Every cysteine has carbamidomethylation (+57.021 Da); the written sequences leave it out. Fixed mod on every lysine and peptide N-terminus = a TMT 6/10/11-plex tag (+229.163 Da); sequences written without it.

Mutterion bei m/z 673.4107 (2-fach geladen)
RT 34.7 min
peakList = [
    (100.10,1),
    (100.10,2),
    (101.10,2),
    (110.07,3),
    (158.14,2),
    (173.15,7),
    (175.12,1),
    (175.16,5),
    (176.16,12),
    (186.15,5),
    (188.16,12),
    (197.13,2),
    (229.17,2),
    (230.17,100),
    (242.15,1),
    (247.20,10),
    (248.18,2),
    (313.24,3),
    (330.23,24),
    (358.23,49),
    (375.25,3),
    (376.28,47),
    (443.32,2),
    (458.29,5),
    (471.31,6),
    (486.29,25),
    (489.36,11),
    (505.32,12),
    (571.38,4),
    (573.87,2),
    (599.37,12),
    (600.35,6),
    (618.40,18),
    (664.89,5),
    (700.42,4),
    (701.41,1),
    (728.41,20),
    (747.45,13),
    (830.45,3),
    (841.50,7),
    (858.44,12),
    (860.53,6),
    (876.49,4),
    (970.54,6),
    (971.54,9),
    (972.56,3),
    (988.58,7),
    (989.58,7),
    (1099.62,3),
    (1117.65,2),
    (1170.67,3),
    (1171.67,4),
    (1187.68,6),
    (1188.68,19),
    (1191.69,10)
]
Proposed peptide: QQLELEK
Reliability: toss-up
Lower-ranked matches: QQIEELK (toss-up)
More than one sequence is compatible with the scan.
Neutral mass: 1344.807 Da
Peaks accounted for for the first candidate:
tag ion 230.17
int QL 242.15
a1 330.23
b1 358.23
y1 376.28
a2 458.29
b2 486.29
y2 505.32
a3 571.38
b3 599.37
y3 618.40
precursor-NH3^2 664.89
a4 700.42
b4 728.41
y4 747.45
b5 841.50
y5 860.53
b6 970.54
y6 988.58
y6+i 989.58

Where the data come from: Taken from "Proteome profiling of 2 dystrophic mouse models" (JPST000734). The origin of the sample is Mus musculus. Experimental condition: strain: C57BL/6 background; material: tibialis anterior muscle; health: mixed: healthy and Duchenne muscular dystrophy models; time: 80 weeks of age; multiplexed genotypes: wild type, mdx, mdx52 (3 mice each); fraction: IEF fraction 59. Cleavage enzyme: trypsin. Note that the data were acquired on Q Exactive with HCD fragmentation.